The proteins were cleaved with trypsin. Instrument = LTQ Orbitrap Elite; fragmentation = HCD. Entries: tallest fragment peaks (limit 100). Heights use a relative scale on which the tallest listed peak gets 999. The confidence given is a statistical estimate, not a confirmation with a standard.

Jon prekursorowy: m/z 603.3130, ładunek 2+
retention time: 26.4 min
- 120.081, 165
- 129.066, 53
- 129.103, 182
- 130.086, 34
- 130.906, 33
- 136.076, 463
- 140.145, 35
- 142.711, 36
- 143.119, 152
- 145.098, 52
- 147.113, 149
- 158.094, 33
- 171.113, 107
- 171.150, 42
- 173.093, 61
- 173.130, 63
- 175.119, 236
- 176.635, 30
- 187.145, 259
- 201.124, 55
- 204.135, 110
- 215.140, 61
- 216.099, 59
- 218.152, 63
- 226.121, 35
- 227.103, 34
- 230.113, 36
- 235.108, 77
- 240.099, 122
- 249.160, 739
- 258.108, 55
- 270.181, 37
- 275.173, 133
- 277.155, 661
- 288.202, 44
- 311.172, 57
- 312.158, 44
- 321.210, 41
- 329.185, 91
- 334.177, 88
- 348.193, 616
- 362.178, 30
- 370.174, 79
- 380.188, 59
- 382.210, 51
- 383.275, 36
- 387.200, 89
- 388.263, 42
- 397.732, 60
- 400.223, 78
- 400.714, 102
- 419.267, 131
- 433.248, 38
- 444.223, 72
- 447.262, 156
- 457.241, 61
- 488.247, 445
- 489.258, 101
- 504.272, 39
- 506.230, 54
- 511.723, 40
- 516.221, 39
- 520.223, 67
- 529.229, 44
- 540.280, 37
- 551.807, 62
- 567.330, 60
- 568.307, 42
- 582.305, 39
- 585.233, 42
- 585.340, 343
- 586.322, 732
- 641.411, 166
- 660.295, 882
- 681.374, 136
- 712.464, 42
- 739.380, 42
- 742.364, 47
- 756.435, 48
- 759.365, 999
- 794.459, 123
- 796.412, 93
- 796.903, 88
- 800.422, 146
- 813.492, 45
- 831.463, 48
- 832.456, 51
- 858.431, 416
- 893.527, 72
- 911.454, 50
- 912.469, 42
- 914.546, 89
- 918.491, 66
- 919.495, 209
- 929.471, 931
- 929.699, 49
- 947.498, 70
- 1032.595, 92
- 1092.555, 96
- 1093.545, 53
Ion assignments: {"y1 +R": 175.12, "y3 +PD": 387.20, "y4 +T": 488.25, "y6 +GD": 660.30, "y7 +V": 759.37, "y7(2+)": 380.19, "y8 +V": 858.43, "y9 +A": 929.47, "b2 +LY": 277.16, "b3 +A": 348.19, "b4 +V": 447.26, "y1-NH3": 158.09, "y3-NH3": 370.17, "y9-H2O": 911.45, "b6-H2O": 585.34, "a2": 249.16, "a4": 419.27, "internal AV-CO": 143.12, "internal AV": 171.11, "internal YA": 235.11, "internal AVV": 270.18, "internal YAV": 334.18, "internal YAVV": 433.25, "immonium Y": 136.08}
Candidate: LYAVVGDTPDR, 99%
Modifications: none
Formula: C53H84N14O18
Mass error: +2.2 ppm
Share of listed intensity explained: 56%
Bond coverage: 7 of 10
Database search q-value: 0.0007
Neutral mass: 1204.611 Da
Order not fixed by the main ion series: L1-Y2, G6-D7, P9-D10